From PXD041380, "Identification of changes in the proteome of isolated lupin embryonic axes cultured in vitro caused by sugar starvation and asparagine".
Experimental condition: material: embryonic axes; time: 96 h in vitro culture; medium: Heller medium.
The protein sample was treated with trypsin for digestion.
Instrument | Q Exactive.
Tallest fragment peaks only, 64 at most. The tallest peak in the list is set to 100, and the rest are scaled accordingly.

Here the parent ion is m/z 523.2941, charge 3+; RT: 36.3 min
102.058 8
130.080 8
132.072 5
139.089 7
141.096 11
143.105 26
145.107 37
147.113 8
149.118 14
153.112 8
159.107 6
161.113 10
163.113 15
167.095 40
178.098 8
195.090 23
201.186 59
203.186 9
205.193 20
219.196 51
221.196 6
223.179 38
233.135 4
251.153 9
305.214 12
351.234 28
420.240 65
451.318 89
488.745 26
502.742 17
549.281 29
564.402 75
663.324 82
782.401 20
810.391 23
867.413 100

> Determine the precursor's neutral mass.
1566.860 Da, obtained as 3 × (m/z − 1.00728).

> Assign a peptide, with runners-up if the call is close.
(+304.21)-DENFGHLK(+304.21)
How sure: confident

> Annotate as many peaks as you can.
b5: 867.413
y1: 451.318
b3: 663.324
y2: 564.402
b1: 420.240
b2: 549.281
y3 2+: 351.234
b4: 810.391
a4: 782.401
b6 2+: 502.742
whole tag: 305.214